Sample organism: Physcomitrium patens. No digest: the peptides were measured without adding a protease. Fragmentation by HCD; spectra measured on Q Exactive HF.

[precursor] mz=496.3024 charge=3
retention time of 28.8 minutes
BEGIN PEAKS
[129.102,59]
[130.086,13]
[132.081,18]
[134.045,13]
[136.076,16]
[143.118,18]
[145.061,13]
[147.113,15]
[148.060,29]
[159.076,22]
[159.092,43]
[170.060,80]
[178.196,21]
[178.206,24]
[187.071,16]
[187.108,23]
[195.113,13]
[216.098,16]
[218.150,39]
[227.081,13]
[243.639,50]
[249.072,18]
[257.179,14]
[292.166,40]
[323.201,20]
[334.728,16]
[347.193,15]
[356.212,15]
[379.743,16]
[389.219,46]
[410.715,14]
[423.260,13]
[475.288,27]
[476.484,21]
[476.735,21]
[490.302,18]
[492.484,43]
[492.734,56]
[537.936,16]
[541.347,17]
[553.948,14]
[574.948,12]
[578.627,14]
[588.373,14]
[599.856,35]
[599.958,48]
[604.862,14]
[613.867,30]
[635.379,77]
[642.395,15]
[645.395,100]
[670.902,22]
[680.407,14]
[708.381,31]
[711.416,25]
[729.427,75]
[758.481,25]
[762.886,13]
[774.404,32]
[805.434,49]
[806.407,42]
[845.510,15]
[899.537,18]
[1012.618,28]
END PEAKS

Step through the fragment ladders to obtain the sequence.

The precursor at m/z 496.3024 with charge 3+ has a neutral mass of 1485.885 Da.

Starting from water plus a proton (19.018), the y series reads from the C-terminus:
y1 147.113: +128.095 = K
y2 218.150: +71.037 = A
y3 347.193: +129.043 = E
y4 475.288: +128.095 = K
y5 588.373: +113.085 = L/I
y6 645.395: +57.022 = G
y7 758.481: +113.086 = L/I
y8 845.510: +87.029 = S
Intact peptide (MH+) less the final y ion: 641.38 = residues left unassigned

b series, N-terminal end first, starting from the mass of a proton (1.007):
b? 541.347: +540.340 = residues left unassigned
b? 642.395: +101.048 = T
b? 729.427: +87.032 = S
b? 899.537: +170.110 = possibly A + V, or G + L/I
b? 1012.618: +113.081 = L/I

From these steps alone: <gap 540.340>TSLGLKEAK. L stands for leucine or isoleucine, which have the same mass.

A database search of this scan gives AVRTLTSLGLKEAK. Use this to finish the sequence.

The gap of 540.340 is AVRTL, calculated 540.338.
The peptide's calculated mass is 1485.888 Da.

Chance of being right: 0.99
Assigned peaks: 147.113 (y1+), 218.150 (y2+), 347.193 (y3+), 475.288 (y4+), 588.373 (y5+), 645.395 (y6+), 323.201 (y6++), 758.481 (y7+), 379.743 (y7++), 845.510 (y8+), 423.260 (y8++), 541.347 (b5+), 642.395 (b6+), 729.427 (b7+), 899.537 (b9+), 1012.618 (b10+), 635.379 (b12++), 670.902 (b13++), 129.102 (y1-H2O+), 130.086 (y1-NH3+), 711.416 (b7-H2O+), 356.212 (b7-H2O++), 143.118 (a2+), 490.302 (prec-H2O+++)